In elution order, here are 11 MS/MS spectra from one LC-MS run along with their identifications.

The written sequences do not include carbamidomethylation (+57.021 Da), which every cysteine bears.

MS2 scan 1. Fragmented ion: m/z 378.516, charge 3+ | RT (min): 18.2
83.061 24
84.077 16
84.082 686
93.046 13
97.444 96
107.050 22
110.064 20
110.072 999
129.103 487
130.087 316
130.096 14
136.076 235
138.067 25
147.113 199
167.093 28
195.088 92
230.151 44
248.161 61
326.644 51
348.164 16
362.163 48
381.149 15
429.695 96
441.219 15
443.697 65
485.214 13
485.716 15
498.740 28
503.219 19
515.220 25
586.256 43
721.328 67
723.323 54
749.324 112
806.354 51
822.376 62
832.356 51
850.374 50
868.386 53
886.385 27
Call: HGADRDAYTK
Match probability: 99%
Next best: none found
Peaks accounted for: {"147.11": "y(1)", "248.16": "y(2)", "498.74": "y(9)^2", "195.09": "b(2)", "381.15": "b(4)", "326.64": "b(6)^2", "723.32": "b(7)", "362.16": "b(7)^2", "886.39": "b(8)", "443.70": "b(8)^2", "129.10": "y(1)-18", "130.09": "y(1)-17", "230.15": "y(2)-18", "485.21": "b(9)-18^2", "167.09": "a(2)", "84.08": "imm(K-17)", "110.07": "imm(H)", "136.08": "imm(Y)", "485.72": "b(9)-18^2 M+1"}

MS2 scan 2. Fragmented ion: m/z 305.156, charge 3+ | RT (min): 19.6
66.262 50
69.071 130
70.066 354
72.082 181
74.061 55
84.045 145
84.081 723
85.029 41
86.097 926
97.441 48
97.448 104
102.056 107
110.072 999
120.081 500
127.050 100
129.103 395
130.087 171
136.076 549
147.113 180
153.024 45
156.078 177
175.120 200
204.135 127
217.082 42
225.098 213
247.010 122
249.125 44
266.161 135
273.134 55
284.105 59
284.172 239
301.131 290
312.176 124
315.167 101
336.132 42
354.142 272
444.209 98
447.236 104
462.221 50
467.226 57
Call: HSEIYHK
Match probability: 99%
Next best: none found
Peaks accounted for: {"147.11": "y(1)", "74.06": "y(1)^2", "284.17": "y(2)", "447.24": "y(3)", "225.10": "b(2)", "354.14": "b(3)", "467.23": "b(4)", "129.10": "y(1)-18", "130.09": "y(1)-17", "266.16": "y(2)-18", "336.13": "b(3)-18", "217.08": "int(SE)", "273.13": "int(YH-28)", "301.13": "int(YH)", "84.05": "imm(E-18)", "84.08": "imm(K-17)", "86.10": "imm(L/I)", "102.06": "imm(E)", "110.07": "imm(H)", "136.08": "imm(Y)"}

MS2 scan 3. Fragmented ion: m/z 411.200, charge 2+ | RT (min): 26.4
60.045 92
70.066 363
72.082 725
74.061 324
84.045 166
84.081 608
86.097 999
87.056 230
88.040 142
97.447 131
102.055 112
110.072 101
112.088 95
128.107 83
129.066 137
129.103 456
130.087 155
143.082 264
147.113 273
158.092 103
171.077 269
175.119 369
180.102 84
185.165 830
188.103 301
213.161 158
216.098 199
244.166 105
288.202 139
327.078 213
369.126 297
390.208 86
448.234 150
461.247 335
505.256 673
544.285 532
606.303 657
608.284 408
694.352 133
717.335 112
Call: NTTGCLR
Match probability: 99%
Next best: none found
Peaks accounted for: {"175.12": "y(1)", "288.20": "y(2)", "448.23": "y(3)", "505.26": "y(4)", "606.30": "y(5)", "216.10": "b(2)", "158.09": "y(1)-17", "87.06": "a(1)", "188.10": "a(2)", "74.06": "imm(T)", "86.10": "imm(L/I)", "112.09": "imm(R-17)"}

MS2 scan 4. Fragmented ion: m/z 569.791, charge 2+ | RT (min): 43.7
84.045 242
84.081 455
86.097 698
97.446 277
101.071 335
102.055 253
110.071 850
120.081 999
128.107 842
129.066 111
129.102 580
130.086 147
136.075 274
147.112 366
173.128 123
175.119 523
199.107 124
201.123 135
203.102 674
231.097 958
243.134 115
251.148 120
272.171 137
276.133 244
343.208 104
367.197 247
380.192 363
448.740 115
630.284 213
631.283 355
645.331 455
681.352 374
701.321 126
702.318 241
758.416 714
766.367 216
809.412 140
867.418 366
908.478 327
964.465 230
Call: TEVQSVQYGK
Match probability: 99%
Next best: none found
Peaks accounted for: {"147.11": "y(1)", "367.20": "y(3)", "681.35": "y(6)", "809.41": "y(7)", "908.48": "y(8)", "231.10": "b(2)", "129.10": "y(1)-18", "130.09": "y(1)-17", "203.10": "a(2)", "84.05": "imm(E-18)", "84.08": "imm(K-17)", "101.07": "imm(Q)", "102.06": "imm(E)", "136.08": "imm(Y)"}

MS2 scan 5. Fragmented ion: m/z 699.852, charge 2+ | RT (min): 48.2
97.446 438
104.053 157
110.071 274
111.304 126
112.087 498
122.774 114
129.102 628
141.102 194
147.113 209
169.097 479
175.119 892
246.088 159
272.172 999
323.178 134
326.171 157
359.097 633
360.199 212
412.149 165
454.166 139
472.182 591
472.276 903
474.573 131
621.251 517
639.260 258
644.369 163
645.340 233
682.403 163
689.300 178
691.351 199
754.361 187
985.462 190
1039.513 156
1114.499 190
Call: APVEELDREGQR
Match probability: 90%
Next best: none found
Peaks accounted for: {"175.12": "y(1)", "360.20": "y(3)", "645.34": "y(5)", "169.10": "b(2)", "754.36": "b(7)", "1039.51": "b(9)", "985.46": "y(8)-17", "141.10": "a(2)", "326.17": "int(PVE)", "112.09": "imm(R-17)"}

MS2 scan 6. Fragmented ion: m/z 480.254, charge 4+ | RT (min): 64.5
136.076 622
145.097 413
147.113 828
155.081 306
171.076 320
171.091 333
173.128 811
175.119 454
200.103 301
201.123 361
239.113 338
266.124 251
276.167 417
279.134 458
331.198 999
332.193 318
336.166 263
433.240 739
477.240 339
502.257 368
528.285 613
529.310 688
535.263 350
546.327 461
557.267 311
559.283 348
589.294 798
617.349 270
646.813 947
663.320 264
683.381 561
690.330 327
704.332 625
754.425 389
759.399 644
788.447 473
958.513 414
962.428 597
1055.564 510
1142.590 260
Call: LPTHQAQSPGFAHITGQK
Match probability: 99%
Next best: none found
Peaks accounted for: {"147.11": "y(1)", "332.19": "y(3)", "433.24": "y(4)", "546.33": "y(5)", "683.38": "y(6)", "754.43": "y(7)", "958.51": "y(9)", "1055.56": "y(10)", "528.29": "y(10)^2", "1142.59": "y(11)", "336.17": "int(PTH)", "535.26": "int(PTHQA)", "663.32": "int(PTHQAQ)"}

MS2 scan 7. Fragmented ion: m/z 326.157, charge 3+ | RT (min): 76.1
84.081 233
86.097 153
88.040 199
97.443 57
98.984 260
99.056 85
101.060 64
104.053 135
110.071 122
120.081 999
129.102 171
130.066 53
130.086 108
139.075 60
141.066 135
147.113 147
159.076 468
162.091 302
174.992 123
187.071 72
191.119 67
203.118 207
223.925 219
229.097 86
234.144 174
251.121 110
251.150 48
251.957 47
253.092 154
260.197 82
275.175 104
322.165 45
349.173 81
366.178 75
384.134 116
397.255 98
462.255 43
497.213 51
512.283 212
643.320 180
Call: DAFMDHLK
Match probability: 99%
Next best: none found
Peaks accounted for: {"147.11": "y(1)", "260.20": "y(2)", "397.26": "y(3)", "512.28": "y(4)", "643.32": "y(5)", "322.17": "y(5)^2", "187.07": "b(2)", "129.10": "y(1)-18", "130.09": "y(1)-17", "88.04": "a(1)", "159.08": "a(2)", "251.15": "int(HL)", "253.09": "int(DH)", "366.18": "int(DHL)", "384.13": "int(MDH)", "84.08": "imm(K-17)", "86.10": "imm(L/I)", "104.05": "imm(M)", "110.07": "imm(H)", "120.08": "imm(F)"}

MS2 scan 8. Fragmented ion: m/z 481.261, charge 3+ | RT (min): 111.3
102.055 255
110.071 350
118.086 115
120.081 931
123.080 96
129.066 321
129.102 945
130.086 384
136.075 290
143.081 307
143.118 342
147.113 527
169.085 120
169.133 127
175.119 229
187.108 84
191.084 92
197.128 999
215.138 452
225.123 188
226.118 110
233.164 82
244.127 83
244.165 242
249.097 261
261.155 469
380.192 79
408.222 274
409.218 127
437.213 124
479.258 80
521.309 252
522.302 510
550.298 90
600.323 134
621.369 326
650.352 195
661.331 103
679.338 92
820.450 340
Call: EIIEHGIELFNK
Match probability: 99%
Next best: none found
Peaks accounted for: {"147.11": "y(1)", "261.16": "y(2)", "408.22": "y(3)", "521.31": "y(4)", "650.35": "y(5)", "820.45": "y(7)", "479.26": "y(8)^2", "600.32": "y(10)^2", "679.34": "b(6)", "129.10": "y(1)-18", "130.09": "y(1)-17", "244.13": "y(2)-17", "225.12": "b(2)-18", "661.33": "b(6)-18", "102.06": "a(1)", "215.14": "a(2)", "380.19": "int(IEH)", "437.21": "int(IEHG)", "110.07": "imm(H)", "120.08": "imm(F)"}

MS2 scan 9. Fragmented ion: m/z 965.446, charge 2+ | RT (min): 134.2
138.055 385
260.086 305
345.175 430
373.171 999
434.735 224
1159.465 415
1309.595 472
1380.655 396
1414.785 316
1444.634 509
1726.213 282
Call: DSGIIATLTNYSENM(+15.99)ER
Match probability: 90%
Next best: none found
Peaks accounted for: {"1159.47": "y(9)", "1444.63": "y(12)", "260.09": "b(3)", "373.17": "b(4)", "1309.60": "y(11)-64", "345.18": "a(4)"}

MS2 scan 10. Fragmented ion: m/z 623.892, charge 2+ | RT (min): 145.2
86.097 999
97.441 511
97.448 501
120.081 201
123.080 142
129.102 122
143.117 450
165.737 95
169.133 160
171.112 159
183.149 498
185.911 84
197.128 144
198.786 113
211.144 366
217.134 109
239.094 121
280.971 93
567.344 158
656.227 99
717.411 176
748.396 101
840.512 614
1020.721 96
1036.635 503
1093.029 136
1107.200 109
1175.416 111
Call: LPPVPLLQLEK
Match probability: 90%
Next best: none found
Peaks accounted for: {"840.51": "y(7)", "1036.64": "y(9)", "567.34": "y(10)^2", "211.14": "b(2)", "129.10": "y(1)-18", "183.15": "a(2)", "169.13": "int(PV-28)", "197.13": "int(PV)", "86.10": "imm(L/I)"}

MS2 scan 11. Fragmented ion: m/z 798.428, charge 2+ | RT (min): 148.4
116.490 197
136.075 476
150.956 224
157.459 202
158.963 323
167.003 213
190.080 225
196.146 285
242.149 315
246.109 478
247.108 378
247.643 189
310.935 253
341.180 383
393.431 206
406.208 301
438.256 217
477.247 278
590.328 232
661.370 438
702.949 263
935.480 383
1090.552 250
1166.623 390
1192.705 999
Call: SGTLATLQYALACVK
Match probability: 90%
Next best: none found
Peaks accounted for: {"406.21": "y(3)", "477.25": "y(4)", "590.33": "y(5)", "661.37": "y(6)", "1166.62": "y(10)", "246.11": "b(3)", "935.48": "b(9)", "341.18": "b(4)-18", "242.15": "int(LQ)", "136.08": "imm(Y)"}

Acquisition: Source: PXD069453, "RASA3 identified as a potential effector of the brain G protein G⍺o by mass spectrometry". The sample is from Mus musculus. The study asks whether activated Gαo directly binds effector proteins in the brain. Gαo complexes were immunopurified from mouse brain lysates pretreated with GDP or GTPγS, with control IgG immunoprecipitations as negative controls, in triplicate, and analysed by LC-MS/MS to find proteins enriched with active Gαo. Experimental condition: material: whole brain lysate immunoprecipitate; treatment: control IgG IP; extract: gel plug in-gel tryptic digest. The proteins were cleaved with trypsin. For these measurements the instrument was Q Exactive Plus and fragmentation was done by HCD.